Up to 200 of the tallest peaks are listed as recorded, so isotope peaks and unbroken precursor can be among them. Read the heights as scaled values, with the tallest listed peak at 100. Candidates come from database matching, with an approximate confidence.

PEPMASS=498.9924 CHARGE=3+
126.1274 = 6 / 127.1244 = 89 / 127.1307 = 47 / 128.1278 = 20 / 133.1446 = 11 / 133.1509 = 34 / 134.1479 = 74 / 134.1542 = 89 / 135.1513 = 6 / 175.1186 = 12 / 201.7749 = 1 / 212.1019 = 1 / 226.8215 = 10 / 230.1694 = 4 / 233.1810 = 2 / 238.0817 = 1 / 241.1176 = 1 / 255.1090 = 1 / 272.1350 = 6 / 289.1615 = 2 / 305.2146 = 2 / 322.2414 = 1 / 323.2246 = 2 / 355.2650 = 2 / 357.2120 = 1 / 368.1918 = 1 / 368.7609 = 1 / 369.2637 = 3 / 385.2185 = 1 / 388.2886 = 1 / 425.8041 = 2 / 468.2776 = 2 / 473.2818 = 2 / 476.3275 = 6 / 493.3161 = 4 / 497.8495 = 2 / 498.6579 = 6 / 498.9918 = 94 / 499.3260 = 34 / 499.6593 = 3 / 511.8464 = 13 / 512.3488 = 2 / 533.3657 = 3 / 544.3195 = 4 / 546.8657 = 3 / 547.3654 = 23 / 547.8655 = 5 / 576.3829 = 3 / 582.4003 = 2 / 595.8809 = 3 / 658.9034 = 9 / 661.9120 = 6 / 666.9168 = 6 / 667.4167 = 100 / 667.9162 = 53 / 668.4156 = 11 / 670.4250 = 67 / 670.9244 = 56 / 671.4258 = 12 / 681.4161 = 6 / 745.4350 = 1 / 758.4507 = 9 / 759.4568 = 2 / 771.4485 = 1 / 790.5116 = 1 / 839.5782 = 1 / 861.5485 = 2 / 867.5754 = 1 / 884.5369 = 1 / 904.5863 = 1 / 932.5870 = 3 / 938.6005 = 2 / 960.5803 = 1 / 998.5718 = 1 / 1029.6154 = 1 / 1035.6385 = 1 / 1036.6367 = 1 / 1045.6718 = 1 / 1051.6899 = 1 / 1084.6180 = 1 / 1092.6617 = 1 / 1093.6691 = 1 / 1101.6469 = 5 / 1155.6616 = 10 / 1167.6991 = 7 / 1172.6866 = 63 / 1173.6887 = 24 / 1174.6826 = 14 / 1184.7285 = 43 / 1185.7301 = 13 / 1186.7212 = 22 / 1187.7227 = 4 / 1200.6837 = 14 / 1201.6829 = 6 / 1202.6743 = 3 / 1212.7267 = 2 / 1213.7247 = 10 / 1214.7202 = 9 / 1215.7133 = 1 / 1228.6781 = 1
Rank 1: (+304.21)-K(+304.21)LTAAINR 0.99
PTMs: a TMTpro tag on the N-terminus and a TMTpro tag on K1
Molecular formula: C54[13C]14H121N15[15N]4O17
Theoretical neutral mass: 1493.9539 Da
Precursor error: +1.0 ppm
Explained intensity: 48%
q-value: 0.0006
From protein: Protein RecA (recA, P62212)
Residues: 187-194
Species: Bdellovibrio bacteriovorus
Observed mass: 1493.955 Da
Stretches of unproven order: none
Assignments:
precursor^3 498.99
tag reporter 127.12
tag reporter 134.15
tag reporter 134.15
tag reporter 127.13
precursor^3 13C 499.33
tag reporter 133.15
b5^2 547.37
tag reporter 128.13
b4^2 511.85
y1 175.12
tag reporter 133.14
y7 758.45
b3^2 476.33
y2-NH3 272.14
tag reporter 126.13
tag reporter 135.15
b5^2 13C 547.87
y5 544.32
precursor-NH3^3 493.32
b1^2 369.26
precursor^3 13C2 499.66
y4 473.28
b2^2 425.80
y7 13C 759.46
b4^2 13C 512.35
cleaved tag 305.21
y2 289.16
y3-NH3 385.22

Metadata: The sample under study is from Bdellovibrio bacteriovorus HD100. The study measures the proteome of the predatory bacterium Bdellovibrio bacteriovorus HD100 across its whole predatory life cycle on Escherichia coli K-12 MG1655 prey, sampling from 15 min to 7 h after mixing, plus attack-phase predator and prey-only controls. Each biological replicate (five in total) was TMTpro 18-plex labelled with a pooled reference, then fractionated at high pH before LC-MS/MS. Recorded for this sample: strain: HD100 and K-12 MG1655; material: cell pellet; genotype: wild type; medium: Ca/HEPES buffer. Protease used: trypsin. The measurements were made on Orbitrap Fusion Lumos.